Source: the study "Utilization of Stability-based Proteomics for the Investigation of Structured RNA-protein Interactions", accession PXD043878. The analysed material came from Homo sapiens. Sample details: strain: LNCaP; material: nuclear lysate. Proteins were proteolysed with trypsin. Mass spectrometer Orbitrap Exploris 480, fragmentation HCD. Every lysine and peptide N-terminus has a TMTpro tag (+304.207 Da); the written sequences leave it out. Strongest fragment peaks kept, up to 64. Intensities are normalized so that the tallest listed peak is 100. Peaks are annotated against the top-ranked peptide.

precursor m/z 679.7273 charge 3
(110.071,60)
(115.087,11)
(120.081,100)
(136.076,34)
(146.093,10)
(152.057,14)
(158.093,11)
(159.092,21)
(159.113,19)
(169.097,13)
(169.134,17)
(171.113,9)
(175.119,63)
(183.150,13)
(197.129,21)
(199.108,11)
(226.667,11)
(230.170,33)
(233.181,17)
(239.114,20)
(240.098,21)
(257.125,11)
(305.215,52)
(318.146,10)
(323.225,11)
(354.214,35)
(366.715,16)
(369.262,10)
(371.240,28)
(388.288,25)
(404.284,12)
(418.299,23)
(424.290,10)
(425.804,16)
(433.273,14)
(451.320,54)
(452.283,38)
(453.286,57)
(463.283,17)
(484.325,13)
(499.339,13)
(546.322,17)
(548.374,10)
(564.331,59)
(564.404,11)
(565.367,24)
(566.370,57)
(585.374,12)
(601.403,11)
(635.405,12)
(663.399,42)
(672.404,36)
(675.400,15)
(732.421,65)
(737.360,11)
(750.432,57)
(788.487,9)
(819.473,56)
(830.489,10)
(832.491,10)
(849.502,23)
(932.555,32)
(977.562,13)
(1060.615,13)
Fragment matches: 120.081 imm. F, 732.421 b5-H2O, 175.119 y1, 564.331 b3, 750.432 b5, 819.473 y7, 305.215 whole tag, 663.399 b4, 672.404 y6, 354.214 y3-NH3, 932.555 y8, 371.240 y3, 849.502 b6, 197.129 internal PV, 463.283 b2, 169.134 internal PV-CO, 546.322 b3-H2O, 1060.615 y9, 977.562 b7, 484.325 y4, 585.374 y5, 635.405 a4, 158.093 y1-NH3, 257.125 internal QQ
Hits:
1. GTTVSVQQLFSTLPVR: very high, 99%
PTMs: only the fixed ones
Precursor error: +0.5 ppm
Bonds covered: 13 of 15
Organism: Homo sapiens
Measured neutral mass: 2036.160 Da